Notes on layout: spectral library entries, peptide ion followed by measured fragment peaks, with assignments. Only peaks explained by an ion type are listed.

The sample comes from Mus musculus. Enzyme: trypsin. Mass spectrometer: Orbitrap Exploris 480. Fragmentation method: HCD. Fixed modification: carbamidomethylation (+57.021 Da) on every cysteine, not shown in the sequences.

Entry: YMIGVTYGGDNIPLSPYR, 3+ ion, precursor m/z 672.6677
[136.076, 18] "Imm-Y"
[171.113, 2] "internal-IG"
[175.119, 10] "y1"
[183.149, 11] "internal-IP-CO"
[201.124, 3] "internal-VT"
[211.144, 6] "internal-IP"
[230.077, 3] "internal-DN"
[237.123, 4] "internal-TY-CO"
[265.118, 3] "internal-TY"
[267.116, 12] "a2"
[295.110, 9] "b2"
[298.177, 3] "internal-PLS"
[321.158, 2] "y2-NH3"
[344.119, 4] "internal-GGDN"
[366.706, 11] "y6²⁺"
[371.230, 2] "internal-IGVT"
[393.142, 3] "internal-YGGD"
[418.210, 7] "y3-NH3"
[435.235, 9] "y3"
[465.215, 3] "b4"
[505.237, 4] "y4-NH3"
[522.266, 23] "y4"
[564.284, 3] "b5"
[635.350, 14] "y5"
[647.321, 2] "b6-H2O"
[665.334, 2] "b6"
[732.403, 100] "y6"
[959.537, 2] "y8"
[1057.466, 2] "b10"
Conf.: 99%